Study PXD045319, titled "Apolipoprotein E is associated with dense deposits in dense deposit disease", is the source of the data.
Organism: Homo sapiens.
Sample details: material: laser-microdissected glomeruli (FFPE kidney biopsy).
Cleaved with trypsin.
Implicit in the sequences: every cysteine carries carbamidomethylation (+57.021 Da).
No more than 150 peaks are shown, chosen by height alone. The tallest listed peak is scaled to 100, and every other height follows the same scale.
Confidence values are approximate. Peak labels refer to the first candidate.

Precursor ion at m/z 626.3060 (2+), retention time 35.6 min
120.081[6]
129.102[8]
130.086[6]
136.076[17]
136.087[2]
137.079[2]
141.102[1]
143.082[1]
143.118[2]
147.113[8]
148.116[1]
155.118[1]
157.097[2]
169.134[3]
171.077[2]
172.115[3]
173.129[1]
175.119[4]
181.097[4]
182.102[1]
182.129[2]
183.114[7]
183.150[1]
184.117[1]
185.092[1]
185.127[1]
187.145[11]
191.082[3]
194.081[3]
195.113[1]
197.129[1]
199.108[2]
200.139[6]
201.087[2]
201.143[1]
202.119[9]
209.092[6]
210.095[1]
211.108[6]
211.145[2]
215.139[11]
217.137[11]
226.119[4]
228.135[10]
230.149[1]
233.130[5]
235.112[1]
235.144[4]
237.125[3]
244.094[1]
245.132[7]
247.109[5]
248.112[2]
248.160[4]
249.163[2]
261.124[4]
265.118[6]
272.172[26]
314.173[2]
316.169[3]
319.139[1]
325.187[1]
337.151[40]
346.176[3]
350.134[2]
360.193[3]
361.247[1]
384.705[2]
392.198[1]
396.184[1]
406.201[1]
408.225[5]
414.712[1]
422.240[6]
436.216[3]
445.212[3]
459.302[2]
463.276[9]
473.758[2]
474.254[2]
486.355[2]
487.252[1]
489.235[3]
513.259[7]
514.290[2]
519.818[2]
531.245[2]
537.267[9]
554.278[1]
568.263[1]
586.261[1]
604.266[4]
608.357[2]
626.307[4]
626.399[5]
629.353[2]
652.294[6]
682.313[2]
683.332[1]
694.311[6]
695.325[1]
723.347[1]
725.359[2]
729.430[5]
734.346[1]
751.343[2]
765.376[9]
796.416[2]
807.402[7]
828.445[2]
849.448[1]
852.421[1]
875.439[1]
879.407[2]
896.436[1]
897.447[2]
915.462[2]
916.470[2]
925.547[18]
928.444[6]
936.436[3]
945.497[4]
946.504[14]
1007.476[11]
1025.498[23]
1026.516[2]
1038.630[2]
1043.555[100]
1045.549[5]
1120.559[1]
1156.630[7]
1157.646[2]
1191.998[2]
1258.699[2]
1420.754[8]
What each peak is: 175.119 -> y1 | 272.172 -> y2 | 531.245 -> y5 | 694.311 -> y6 | 807.402 -> y7 | 936.436 -> y8 | 1007.476 -> y9 | 1120.559 -> y10 | 245.132 -> b2 | 316.169 -> b3 | 445.212 -> b4 | 217.137 -> a2 | 626.307 -> precursor 2+ | 136.076 -> immonium Y | 137.079 -> immonium Y isotope
Likeliest peptide: MLAELYGSDPR
Estimated probability: 0.99
Mods: none
Calculated monoisotopic mass: 1250.5965 Da
Bonds covered: 8 of 10
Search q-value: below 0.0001
Observed mass: 1250.597 Da